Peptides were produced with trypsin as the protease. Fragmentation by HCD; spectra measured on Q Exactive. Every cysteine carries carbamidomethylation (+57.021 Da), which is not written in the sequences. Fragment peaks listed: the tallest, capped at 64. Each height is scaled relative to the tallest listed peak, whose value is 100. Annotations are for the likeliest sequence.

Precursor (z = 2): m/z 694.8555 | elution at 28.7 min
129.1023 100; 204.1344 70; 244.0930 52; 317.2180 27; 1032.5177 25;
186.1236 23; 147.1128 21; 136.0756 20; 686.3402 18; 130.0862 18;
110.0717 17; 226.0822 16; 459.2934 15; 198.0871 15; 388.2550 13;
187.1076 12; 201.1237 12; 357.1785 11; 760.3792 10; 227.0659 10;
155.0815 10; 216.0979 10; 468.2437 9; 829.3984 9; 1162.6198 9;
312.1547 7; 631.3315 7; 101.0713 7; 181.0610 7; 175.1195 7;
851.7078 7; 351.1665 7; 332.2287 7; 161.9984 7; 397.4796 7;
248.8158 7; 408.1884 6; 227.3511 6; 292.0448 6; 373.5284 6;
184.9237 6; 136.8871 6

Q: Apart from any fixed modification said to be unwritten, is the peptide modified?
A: Negative.

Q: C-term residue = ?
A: Lysine, K.

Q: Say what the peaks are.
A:
* 129.1023 = y1-H2O+
* 204.1344 = y2+
* 244.0930 = b2+
* 317.2180 = y3+
* 186.1236 = y2-H2O+
* 147.1128 = y1+
* 686.3402 = precursor-NH3++
* 130.0862 = y1-NH3+
* 226.0822 = b2-H2O+
* 459.2934 = y5+
* 388.2550 = y4+
* 187.1076 = y2-NH3+
* 201.1237 = internal IS
* 357.1785 = b3+
* 760.3792 = y8+
* 227.0659 = b2-NH3+
* 216.0979 = a2+
* 101.0713 = a1+

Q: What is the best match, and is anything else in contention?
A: QDISGKDADAALGK [99%]

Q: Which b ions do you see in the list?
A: b2 and b3.

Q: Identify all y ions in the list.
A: y1, y2, y3, y4, y5 and y8.

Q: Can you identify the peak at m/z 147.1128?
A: The ion at m/z 147.1128 is y1+, corresponding to the last residue (K), charge 1+.

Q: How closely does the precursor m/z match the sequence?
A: Calculated m/z: 694.8544; error: +1.5 ppm.